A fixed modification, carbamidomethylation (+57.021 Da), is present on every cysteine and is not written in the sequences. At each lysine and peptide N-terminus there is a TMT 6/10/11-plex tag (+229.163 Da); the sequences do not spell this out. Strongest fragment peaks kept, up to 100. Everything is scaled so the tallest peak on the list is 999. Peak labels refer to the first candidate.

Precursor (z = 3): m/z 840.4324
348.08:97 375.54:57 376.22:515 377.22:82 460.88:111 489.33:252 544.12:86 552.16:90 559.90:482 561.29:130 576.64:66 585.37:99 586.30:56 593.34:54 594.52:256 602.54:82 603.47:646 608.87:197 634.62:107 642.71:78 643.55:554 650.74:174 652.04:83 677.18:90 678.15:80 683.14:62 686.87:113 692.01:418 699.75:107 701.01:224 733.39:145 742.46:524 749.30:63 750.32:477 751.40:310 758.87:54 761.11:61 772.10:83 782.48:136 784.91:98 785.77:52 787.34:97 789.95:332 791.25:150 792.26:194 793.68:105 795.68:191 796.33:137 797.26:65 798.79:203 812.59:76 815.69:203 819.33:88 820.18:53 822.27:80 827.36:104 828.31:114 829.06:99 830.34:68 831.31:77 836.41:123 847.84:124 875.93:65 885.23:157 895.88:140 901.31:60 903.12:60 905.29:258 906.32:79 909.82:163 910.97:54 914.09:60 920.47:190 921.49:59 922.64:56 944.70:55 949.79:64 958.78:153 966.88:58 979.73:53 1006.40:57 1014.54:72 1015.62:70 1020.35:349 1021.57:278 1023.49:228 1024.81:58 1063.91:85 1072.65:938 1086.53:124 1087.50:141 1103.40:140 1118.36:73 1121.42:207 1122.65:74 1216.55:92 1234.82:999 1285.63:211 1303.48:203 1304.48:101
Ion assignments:
y1: 376.22
y2: 489.33
y3: 603.47
y6: 920.47
y6^2: 460.88
y8^2: 559.90
y9: 1285.63
y9^2: 643.55
y10^2: 699.75
b4: 677.18
b5: 792.26
b6: 905.29
b7: 1020.35
b8: 1121.42
b17^2: 1072.65
y3-H2O: 585.37
y4-NH3: 733.39
y9-H3PO4^2: 594.52
y12-H3PO4^2: 758.87
b8-H2O: 1103.40
b9-H2O^2: 608.87
b14-H3PO4^2: 836.41
b15-H3PO4^2: 909.82
b16-H3PO4^2: 966.88
y4 or y11^2: 750.32
b6 M+1: 906.32
y6 M+1: 921.49
Peptide: FNGEDIDTIS(ph)PTLGFNIK
Estimated probability: 98%
Mods: phosphorylation on S10
Formula: C105[13C]8H178N23[15N]2O37P
Calculated mass: 2518.2762 Da
Mass error: -0.3 ppm
Matched intensity: 42%
Backbone bonds with an ion: 11 of 17
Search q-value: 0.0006
Protein match: ADP-ribosylation factor-like protein 2 (ARL2, P36404)
Position in protein: 36-53
Species: Homo sapiens
Residues whose order the peaks leave open: F1-E4, P11-T12, L13-F15

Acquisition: Sample: Homo sapiens. Sample details: strain: HEK293T; material: cells; extract: phosphopeptide enrichment (Fe-NTA); fraction: 1. Peptides were produced with trypsin as the protease. Recorded with CID fragmentation (instrument: Orbitrap Fusion Lumos). The fragment scans are low resolution (about ±0.5 m/z).